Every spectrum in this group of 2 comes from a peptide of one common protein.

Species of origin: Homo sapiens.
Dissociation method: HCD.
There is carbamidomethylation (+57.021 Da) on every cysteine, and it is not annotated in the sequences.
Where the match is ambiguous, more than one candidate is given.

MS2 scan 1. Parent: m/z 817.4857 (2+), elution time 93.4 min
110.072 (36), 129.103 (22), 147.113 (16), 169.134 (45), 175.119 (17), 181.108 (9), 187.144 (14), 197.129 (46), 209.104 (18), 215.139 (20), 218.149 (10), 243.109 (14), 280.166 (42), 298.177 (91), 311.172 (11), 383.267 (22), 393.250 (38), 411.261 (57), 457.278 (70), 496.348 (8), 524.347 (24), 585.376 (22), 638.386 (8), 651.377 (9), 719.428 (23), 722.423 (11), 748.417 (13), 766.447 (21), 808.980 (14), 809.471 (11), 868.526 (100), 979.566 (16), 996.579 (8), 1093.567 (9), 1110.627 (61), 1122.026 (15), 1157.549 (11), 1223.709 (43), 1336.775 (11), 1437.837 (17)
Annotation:
y1+ 147.113
y2+ 218.149
y5+ 457.278
y6+ 585.376
y9+ 868.526
y10+ 996.579
y11+ 1110.627
y12+ 1223.709
y14+ 1437.837
y14++ 719.428
b2+ 197.129
b3+ 298.177
b4+ 411.261
b5+ 524.347
b6+ 638.386
b7+ 766.447
y1-H2O+ 129.103
y10-NH3+ 979.566
b3-H2O+ 280.166
b4-H2O+ 393.250
a2+ 169.134
a4+ 383.267
a5+ 496.348
precursor-NH3++ 808.980
int(TI-CO) 187.144
int(TI) 215.139
int(NQ) 243.109
int(PAAA) 311.172
Sequence: PVTIINQPSVKPAAAK, probability 0.99

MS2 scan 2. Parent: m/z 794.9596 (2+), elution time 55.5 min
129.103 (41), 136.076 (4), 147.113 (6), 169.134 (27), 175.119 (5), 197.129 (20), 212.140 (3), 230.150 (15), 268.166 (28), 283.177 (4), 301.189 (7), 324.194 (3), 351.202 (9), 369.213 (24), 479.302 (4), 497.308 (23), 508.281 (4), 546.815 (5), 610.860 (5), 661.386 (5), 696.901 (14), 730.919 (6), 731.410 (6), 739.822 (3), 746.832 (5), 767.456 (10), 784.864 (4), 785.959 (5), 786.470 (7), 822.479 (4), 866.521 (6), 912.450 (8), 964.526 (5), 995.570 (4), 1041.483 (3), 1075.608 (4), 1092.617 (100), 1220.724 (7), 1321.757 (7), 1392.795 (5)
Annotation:
y1+ 147.113
y7+ 767.456
y8+ 866.521
y9+ 995.570
y10+ 1092.617
y10++ 546.815
y11+ 1220.724
y11++ 610.860
y12+ 1321.757
y12++ 661.386
y13+ 1392.795
y13++ 696.901
b2+ 197.129
b3+ 268.166
b4+ 369.213
b5+ 497.308
b8+ 822.479
y1-H2O+ 129.103
b4-H2O+ 351.202
b5-H2O+ 479.302
a2+ 169.134
precursor-H2O++ 785.959
int(TK-H2O) 212.140
int(TK) 230.150
int(ATK-H2O) 283.177
int(ATK) 301.189
Sequence: PVATKPEVPRPQAAK, probability 0.99

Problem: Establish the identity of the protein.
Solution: Collagen alpha-3(VI) chain (COL6A3, P12111).